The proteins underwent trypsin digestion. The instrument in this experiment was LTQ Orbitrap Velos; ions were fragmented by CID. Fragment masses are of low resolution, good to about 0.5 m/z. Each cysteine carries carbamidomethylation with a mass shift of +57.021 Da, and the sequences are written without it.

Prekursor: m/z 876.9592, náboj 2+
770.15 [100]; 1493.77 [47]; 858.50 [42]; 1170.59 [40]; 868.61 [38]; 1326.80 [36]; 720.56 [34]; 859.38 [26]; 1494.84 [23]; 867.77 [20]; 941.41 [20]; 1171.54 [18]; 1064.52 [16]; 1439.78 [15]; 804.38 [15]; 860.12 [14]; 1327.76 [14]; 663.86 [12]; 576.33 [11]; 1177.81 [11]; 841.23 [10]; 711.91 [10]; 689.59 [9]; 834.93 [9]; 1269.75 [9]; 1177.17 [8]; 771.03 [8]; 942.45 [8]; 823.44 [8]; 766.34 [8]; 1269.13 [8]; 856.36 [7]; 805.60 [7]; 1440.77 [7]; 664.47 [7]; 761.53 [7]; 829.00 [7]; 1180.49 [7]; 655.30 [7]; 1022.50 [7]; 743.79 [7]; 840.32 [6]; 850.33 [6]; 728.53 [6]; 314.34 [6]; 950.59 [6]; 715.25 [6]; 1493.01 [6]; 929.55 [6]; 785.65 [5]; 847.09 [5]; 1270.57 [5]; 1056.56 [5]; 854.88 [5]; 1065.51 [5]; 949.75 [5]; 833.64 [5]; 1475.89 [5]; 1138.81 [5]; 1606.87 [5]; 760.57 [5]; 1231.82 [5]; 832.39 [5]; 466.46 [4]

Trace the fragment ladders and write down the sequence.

The precursor is at m/z 876.9592, its charge is 2+, and its neutral mass is 1751.904 Da.

Starting from water plus a proton (19.018), the y series reads from the C-terminus:
y? 576.33: +557.31 = residues not identified by this step
y? 689.59: +113.26 = L/I
y? 804.38: +114.79 = D
y? 941.41: +137.03 = H
y? 1056.56: +115.15 = D
y? 1170.59: +114.03 = N
y? 1269.75: +99.16 = V
y? 1326.80: +57.05 = G
y? 1439.78: +112.98 = L/I
From the end of the y ladder to the whole peptide (MH+): 313.13 = residues not identified by this step

b ladder from the N-terminus, baseline proton = 1.007:
b? 314.34: +313.33 = residues not identified by this step
b? 949.75: +635.41 = residues not identified by this step
b? 1064.52: +114.77 = D
b? 1177.81: +113.29 = L/I
b? 1493.77: +315.96 = perhaps C(+57.02) + R (order unknown)
b? 1606.87: +113.10 = L/I
Gap from the last b ion to MH+ - H2O: 128.03 = K/Q

Reading, N- to C-terminus: [gap 313.33]LGVNDHDL[gap 315.96]L(K/Q) (unresolved stretches are given as masses). L = Leu or Ile.

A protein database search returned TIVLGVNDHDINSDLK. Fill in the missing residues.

- TIV: calculated 313.200, observed 313.33
- NSD: calculated 316.102, observed 315.96
Total: 1751.905 Da calculated, 1751.904 Da from the precursor.

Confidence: firm, 99%
Fragment annotation:
314.34  b3
466.46  b5-H2O
576.33  y5
663.86  y12^2
689.59  y6
720.56  y13^2
770.15  y14^2
804.38  y7
867.77  parent-H2O^2
941.41  y8
942.45  y8+i
949.75  b9
1056.56  y9
1064.52  b10
1065.51  b10+i
1170.59  y10
1171.54  y10+i
1177.81  b11
1269.75  y11
1270.57  y11+i
1326.80  y12
1327.76  y12+i
1439.78  y13
1440.77  y13+i
1475.89  b14-H2O
1493.77  b14
1494.84  b14+i
1606.87  b15